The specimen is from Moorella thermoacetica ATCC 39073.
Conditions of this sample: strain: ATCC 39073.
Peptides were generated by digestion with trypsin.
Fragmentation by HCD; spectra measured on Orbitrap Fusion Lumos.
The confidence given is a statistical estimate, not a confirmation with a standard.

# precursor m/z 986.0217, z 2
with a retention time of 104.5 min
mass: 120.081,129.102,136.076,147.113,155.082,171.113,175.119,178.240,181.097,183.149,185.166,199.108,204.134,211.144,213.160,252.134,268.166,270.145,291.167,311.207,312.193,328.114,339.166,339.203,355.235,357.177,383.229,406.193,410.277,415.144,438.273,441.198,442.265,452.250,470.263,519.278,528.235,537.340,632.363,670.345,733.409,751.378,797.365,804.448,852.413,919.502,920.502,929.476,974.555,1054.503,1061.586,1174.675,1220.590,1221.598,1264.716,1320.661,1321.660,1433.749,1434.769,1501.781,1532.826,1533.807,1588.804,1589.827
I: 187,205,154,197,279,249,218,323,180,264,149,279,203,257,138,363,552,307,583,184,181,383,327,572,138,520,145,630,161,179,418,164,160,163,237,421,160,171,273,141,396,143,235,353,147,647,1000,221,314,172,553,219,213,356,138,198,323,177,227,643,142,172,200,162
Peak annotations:
147.11	y(1)
204.13	y(2)
291.17	y(3)
406.19	y(4)
519.28	y(5)
632.36	y(6)
733.41	y(7)
804.45	y(8)
974.56	y(10)
1061.59	y(11)
1174.68	y(12)
1501.78	y(15)
1588.80	y(16)
929.48	y(19)++
211.14	b(2)
312.19	b(3)
383.23	b(4)
470.26	b(5)
797.37	b(8)
1054.50	b(11)
129.10	y(1)-H2O
452.25	b(5)-H2O
1321.66	b(14)-H2O
183.15	a(2)
355.24	a(4)
442.27	a(5)
171.11	int GL
181.10	int PT-H2O
199.11	int PT
252.13	int PTA-H2O
270.15	int PTA
328.11	int PDD
357.18	int PTAS
415.14	int SPDD
441.20	int PDDI
528.24	int PDDIS
Proposed peptide: IPTASPDDISGLATLIDSGK 99%
Modifications: none
Calculated monoisotopic mass: 1970.0208 Da
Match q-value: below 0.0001
Measured neutral mass: 1970.029 Da
Residues whose order the peaks leave open: P6-D8